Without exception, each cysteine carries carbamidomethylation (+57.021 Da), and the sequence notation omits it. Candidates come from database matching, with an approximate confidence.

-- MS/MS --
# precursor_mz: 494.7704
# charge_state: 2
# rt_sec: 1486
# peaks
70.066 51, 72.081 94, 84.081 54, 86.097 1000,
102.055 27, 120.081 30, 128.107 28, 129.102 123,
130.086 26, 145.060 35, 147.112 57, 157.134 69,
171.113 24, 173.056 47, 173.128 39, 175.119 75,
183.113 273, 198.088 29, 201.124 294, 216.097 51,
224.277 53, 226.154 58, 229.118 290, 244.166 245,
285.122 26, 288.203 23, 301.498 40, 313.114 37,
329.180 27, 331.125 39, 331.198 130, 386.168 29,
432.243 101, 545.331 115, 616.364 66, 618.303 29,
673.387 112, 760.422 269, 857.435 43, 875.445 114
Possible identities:
* LDSGAITSPK [99%]
Formula: C42H73N11O16; Mass error: +2.6 ppm; Share of listed intensity explained: 78%; Bonds covered: 9 of 9; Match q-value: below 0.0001; From protein: C4-type zinc ribbon domain-containing protein (OGH68_10120, A0ABY6IJV6); Protein positions: 86-95; Measured neutral mass: 987.526 Da
Fragment matches:
m/z 70.066: Imm-P
m/z 84.081: Imm-K-NH3
m/z 86.097: Imm-L/I
m/z 129.102: y1-H2O
m/z 130.086: y1-NH3
m/z 145.060: internal SG
m/z 147.112: y1
m/z 198.088: internal SGA-H2O
m/z 201.124: a2
m/z 216.097: internal SGA
m/z 226.154: y2-H2O
m/z 229.118: b2
m/z 244.166: y2
m/z 329.180: internal SGAI
m/z 331.125: internal DSGA
m/z 331.198: y3
m/z 432.243: y4
m/z 545.331: y5
m/z 616.364: y6
m/z 673.387: y7
m/z 760.422: y8
m/z 857.435: y9-H2O
m/z 875.445: y9

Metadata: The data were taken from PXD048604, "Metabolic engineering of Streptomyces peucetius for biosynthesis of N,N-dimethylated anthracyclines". Derived from Streptomyces peucetius subsp. caesius. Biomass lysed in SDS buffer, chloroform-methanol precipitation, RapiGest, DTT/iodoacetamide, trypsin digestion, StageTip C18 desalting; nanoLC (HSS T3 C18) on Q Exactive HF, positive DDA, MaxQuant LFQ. The protease used was trypsin. Tandem mass spectra were obtained on Q Exactive HF by means of HCD fragmentation.